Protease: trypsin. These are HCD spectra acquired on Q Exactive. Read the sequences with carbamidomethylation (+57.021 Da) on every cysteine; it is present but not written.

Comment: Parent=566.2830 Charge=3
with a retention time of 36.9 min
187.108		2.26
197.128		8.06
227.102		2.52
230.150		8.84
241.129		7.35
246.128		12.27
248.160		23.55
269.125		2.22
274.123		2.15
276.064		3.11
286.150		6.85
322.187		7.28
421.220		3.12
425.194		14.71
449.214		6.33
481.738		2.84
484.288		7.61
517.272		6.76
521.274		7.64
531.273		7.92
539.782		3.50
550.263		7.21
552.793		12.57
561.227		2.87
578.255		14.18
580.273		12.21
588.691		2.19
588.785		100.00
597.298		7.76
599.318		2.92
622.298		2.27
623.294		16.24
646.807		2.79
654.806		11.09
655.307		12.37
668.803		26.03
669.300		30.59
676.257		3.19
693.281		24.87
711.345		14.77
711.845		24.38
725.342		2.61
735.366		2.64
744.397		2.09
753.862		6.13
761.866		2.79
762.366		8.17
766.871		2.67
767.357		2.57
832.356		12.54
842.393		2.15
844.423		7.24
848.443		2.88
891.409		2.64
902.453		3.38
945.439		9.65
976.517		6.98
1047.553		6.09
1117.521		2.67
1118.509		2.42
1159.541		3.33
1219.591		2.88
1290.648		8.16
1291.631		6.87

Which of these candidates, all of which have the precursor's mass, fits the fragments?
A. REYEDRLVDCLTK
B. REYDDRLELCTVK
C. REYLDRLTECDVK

The answer is A. b and y ions that find a matching peak: 14 for A, 2 for B and 3 for C.

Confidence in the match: high, 99%
Ions assigned:
m/z 248.160: y(2)
m/z 521.274: y(4)
m/z 735.366: y(6)
m/z 848.443: y(7)
m/z 286.150: b(2)
m/z 449.214: b(3)
m/z 578.255: b(4)
m/z 693.281: b(5)
m/z 425.194: b(6)²⁺
m/z 481.738: b(7)²⁺
m/z 531.273: b(8)²⁺
m/z 588.785: b(9)²⁺
m/z 668.803: b(10)²⁺
m/z 725.342: b(11)²⁺
m/z 230.150: y(2)-H2O
m/z 761.866: y(12)-H2O²⁺
m/z 762.366: y(12)-NH3²⁺
m/z 269.125: b(2)-NH3
m/z 561.227: b(4)-NH3
m/z 676.257: b(5)-NH3
m/z 832.356: b(6)-NH3
m/z 945.439: b(7)-NH3
m/z 1159.541: b(9)-NH3
m/z 580.273: b(9)-NH3²⁺
m/z 766.871: b(12)-H2O²⁺
m/z 767.357: b(12)-NH3²⁺
m/z 421.220: a(3)
m/z 550.263: a(4)
m/z 246.128: int CL-CO
m/z 274.123: int CL
m/z 276.064: int DC
m/z 484.288: int DRLV
m/z 669.300: b(10)²⁺ isotope